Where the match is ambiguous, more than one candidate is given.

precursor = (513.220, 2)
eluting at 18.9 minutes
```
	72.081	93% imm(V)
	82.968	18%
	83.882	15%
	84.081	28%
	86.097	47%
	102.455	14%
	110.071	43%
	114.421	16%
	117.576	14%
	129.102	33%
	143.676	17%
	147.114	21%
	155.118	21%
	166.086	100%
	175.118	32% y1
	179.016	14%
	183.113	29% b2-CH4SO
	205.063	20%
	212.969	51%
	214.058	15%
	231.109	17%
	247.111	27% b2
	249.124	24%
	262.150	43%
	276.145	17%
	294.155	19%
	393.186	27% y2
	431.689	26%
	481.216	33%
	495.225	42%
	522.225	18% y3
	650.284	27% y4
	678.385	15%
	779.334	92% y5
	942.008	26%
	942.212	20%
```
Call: VM[+15.9949]EQEW[+31.9898]R
Posterior probability: 90%
PTMs: oxidation on M2 and dioxidation on W6; Calculated monoisotopic mass: 1024.4284 Da; Cleavages seen: 5 of 6; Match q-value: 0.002; Residues whose order the peaks leave open: V1-M2

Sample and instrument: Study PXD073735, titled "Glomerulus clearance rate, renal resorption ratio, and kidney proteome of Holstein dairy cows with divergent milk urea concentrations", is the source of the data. Organism: Bos taurus. Recorded for this sample: strain: German Holstein; material: kidney cortex and medulla; medium: total mixed ration, 15% crude protein. The protein sample was treated with trypsin for digestion. MS instrument: Q Exactive HF.